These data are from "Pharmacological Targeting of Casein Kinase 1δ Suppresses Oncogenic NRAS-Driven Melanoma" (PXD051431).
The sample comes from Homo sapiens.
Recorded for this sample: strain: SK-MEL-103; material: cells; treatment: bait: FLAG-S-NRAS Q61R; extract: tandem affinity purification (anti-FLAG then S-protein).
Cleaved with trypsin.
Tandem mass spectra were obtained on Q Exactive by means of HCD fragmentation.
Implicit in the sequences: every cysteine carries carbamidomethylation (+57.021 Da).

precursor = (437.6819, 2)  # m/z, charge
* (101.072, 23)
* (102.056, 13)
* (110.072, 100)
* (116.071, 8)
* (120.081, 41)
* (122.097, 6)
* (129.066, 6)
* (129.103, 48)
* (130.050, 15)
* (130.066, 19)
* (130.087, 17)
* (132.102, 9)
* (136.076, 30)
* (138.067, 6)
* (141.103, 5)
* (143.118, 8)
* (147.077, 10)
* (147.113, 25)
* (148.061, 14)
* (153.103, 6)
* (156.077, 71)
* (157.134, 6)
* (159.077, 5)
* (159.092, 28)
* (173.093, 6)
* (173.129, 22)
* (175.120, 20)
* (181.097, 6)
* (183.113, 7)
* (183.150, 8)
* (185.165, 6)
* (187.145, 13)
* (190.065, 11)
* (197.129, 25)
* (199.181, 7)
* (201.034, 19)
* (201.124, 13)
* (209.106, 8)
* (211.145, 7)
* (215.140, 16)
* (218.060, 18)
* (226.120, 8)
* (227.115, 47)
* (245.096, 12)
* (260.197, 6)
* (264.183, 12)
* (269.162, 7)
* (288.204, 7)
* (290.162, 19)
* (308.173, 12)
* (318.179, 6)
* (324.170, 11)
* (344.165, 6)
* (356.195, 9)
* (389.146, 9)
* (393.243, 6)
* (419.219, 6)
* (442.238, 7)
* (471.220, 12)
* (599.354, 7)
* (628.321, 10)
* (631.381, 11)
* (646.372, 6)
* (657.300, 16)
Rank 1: GCWDSIH - 98%
PTMs: only the fixed ones
Elemental formula: C37H51N11O12S
Error: +6.1 ppm
Matched intensity: 29%
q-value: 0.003
From protein: F-actin-capping protein subunit beta (CAPZB, P47756)
Protein positions: 146-152
Organism: Homo sapiens
Peptide ends: one end was not made by the enzyme
Ion assignments:
110.072 H immonium
138.067 y1-18
156.077 y1
159.092 W immonium
190.065 a2
218.060 b2
269.162 y2
356.195 y3
389.146 int. WDS
471.220 y4
657.300 y5